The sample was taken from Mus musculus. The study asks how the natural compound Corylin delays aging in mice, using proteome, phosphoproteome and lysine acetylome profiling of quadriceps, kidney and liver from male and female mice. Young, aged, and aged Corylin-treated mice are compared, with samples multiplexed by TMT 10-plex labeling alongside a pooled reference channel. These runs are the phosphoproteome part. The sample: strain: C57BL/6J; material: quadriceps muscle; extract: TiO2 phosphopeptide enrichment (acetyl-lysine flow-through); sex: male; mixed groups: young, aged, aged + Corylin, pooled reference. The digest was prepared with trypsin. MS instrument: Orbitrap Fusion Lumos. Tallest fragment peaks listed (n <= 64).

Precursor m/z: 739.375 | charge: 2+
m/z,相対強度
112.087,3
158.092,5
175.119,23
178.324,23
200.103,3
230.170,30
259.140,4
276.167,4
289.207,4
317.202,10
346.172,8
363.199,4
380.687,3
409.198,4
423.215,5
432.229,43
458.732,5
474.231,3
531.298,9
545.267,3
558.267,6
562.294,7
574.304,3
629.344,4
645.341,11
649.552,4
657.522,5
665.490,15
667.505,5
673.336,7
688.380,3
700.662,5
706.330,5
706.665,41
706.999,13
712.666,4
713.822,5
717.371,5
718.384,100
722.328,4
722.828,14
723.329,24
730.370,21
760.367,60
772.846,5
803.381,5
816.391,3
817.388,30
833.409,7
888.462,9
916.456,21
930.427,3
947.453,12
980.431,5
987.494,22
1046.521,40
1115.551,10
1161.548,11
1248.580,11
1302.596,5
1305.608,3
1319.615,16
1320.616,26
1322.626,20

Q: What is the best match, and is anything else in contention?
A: [TMT6plex]-SN[Deamidated]VNDGVAQSTR - 99%

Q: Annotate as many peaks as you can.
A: 112.09 (imm. R-17), 158.09 (y1-17), 175.12 (y1), 200.10 (int(AQ)), 230.17 (cleaved tag), 259.14 (y2-17), 276.17 (y2), 289.21 (a1), 317.20 (b1), 346.17 (y3-17), 363.20 (y3), 432.23 (b2), 474.23 (y9(2+)), 531.30 (b3), 545.27 (y5-17), 562.29 (y5), 645.34 (b4), 718.38 (y7), 730.37 (precursor-18(2+)), 760.37 (b5), 816.39 (y8-17), 817.39 (b6), 833.41 (y8), 888.46 (a7), 916.46 (b7), 930.43 (y9-17), 947.45 (y9), 987.49 (b8), 1046.52 (y10), 1115.55 (b9), 1161.55 (y11)

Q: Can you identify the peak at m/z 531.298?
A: The peak at m/z 531.298 belongs to b3, i.e. the first 3 residues (SNV), charge 1+.